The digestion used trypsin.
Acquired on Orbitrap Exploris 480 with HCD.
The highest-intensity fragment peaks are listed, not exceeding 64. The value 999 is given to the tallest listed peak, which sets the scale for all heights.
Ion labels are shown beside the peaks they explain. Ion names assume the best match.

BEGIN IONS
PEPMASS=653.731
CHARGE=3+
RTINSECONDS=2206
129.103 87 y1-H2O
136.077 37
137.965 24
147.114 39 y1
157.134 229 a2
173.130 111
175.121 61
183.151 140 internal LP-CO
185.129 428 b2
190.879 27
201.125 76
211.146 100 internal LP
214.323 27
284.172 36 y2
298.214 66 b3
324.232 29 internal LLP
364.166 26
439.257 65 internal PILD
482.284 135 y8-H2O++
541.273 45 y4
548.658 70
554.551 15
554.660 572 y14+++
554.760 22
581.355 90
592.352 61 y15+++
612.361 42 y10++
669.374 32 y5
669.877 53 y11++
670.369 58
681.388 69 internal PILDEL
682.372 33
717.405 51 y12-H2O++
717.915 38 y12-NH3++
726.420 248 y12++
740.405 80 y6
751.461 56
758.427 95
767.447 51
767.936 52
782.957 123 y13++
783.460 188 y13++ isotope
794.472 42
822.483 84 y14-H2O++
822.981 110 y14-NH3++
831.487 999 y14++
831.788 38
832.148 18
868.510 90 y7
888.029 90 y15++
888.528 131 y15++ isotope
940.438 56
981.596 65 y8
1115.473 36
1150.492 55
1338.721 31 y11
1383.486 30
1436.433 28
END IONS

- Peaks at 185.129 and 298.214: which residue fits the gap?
  A difference of 113.085 is observed; it matches leucine or isoleucine (L/I), residue mass 113.084.

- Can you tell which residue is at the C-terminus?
  It is lysine (K).

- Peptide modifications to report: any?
  The answer is no.

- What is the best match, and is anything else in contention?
  1. ALLPILDELLKAKEQHK (prob. 0.99)